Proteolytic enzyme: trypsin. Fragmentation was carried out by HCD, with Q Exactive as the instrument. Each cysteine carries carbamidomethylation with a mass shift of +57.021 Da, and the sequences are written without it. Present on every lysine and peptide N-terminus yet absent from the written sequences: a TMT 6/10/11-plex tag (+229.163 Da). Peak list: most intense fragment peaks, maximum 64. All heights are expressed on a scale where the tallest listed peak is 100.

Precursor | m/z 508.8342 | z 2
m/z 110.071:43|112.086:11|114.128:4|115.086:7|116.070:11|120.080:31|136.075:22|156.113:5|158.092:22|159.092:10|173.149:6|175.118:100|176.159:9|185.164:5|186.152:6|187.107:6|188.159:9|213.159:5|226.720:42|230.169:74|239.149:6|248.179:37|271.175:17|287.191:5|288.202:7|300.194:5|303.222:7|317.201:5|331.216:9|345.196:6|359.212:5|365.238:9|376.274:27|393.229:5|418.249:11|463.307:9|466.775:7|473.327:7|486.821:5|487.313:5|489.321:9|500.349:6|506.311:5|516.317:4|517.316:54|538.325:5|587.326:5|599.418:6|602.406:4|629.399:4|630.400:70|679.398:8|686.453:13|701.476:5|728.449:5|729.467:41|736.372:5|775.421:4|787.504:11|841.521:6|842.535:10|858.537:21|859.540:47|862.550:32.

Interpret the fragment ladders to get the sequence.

From precursor m/z 508.8342 and charge 2+, the neutral mass comes to 1015.654 Da.

y ions in order from the C-terminus, measured from water plus a proton (19.018):
y1 175.118: +156.100 = R
y2 288.202: +113.084 = L/I
y4 500.349: +212.147 = tentatively L/I + V, order unknown
y5 599.418: +99.069 = V
y6 686.453: +87.035 = S
From the end of the y ladder to the whole peptide (MH+): 330.21 = T with the terminal +229.16

The b series is read from the N-terminus and starts from a proton (1.007):
b1 331.216: +330.209 = T with the terminal +229.16
b2 418.249: +87.033 = S
b3 517.316: +99.067 = V
b4 630.400: +113.084 = L/I
b5 729.467: +99.067 = V
From the last b ion up to MH+ less water: 269.18 = tentatively L/I + R, order unknown

The peptide assignment is TSVIVLR, for which the calculated mass is 1015.659 Da. Note that the steps do not separate L from I.

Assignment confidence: 0.98
Peak identities:
112.086 R-NH3 immonium
158.092 y1-NH3
175.118 y1
230.169 intact tag
271.175 y2-NH3
288.202 y2
300.194 SVI internal
303.222 a1
331.216 b1
418.249 b2
489.321 a3
500.349 y4
517.316 b3
599.418 y5
602.406 a4
630.400 b4
686.453 y6
701.476 a5
729.467 b5